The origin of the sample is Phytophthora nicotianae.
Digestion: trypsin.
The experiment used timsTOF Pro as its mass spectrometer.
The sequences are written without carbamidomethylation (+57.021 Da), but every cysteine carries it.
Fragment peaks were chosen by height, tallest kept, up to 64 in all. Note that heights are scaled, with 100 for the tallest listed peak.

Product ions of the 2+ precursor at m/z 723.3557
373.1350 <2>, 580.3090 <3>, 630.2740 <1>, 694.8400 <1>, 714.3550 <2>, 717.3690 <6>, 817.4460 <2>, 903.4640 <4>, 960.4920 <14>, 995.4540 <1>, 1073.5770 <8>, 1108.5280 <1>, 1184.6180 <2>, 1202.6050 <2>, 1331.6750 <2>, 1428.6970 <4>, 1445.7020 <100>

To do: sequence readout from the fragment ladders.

With m/z 723.3557 and charge 2+, the precursor has a neutral mass of 1444.697 Da.

y ladder, read from the C-terminal end, beginning with water plus a proton (19.018):
y 580.3090: +561.2912 = a gap of unknown composition
y 717.3690: +137.0600 = H
y 903.4640: +186.0950 = a gap consistent with W, or S + V
y 960.4920: +57.0280 = G
y 1073.5770: +113.0850 = L/I
y 1202.6050: +129.0280 = E
The last y ion falls 243.10 short of MH+, which corresponds to a gap consistent with D + Q, or E + N, or G + W

Reading from the N-terminal end, the b series starts at a proton (1.007):
b 373.1350: +372.1277 = a gap of unknown composition
b 630.2740: +257.1390 = a gap consistent with E + K, or R + T
b 995.4540: +365.1800 = a gap of unknown composition
b 1108.5280: +113.0740 = L/I
Delta (MH+ - H2O - last b): 319.17 = a gap consistent with R + Y

b 630.2740 plus y 903.4640 differs from the neutral mass plus two protons by 87.03 = S
b 630.2740 plus y 717.3690 differs from the neutral mass plus two protons by 99.07 = V
b 995.4540 plus y 580.3090 differs from the neutral mass plus two protons by 129.05 = E

Together the steps give [243.10]ELGSVHEL[319.17], with each open stretch written as its mass. Any L could be I.

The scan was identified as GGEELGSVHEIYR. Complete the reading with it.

243.10: GGE, 243.086 by calculation
319.17: YR, 319.164 by calculation
Its calculated mass is 1444.695 Da, and the precursor gives 1444.697.

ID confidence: firm
Annotation: 580.31 [y4] | 717.37 [y5] | 903.46 [y7] | 960.49 [y8] | 1073.58 [y9] | 1202.61 [y10] | 1331.68 [y11] | 694.84 [y12^2] | 373.14 [b4] | 630.27 [b7] | 995.45 [b10] | 1108.53 [b11] | 1184.62 [y10-H2O] | 714.36 [p-H2O^2] | 1445.70 [p]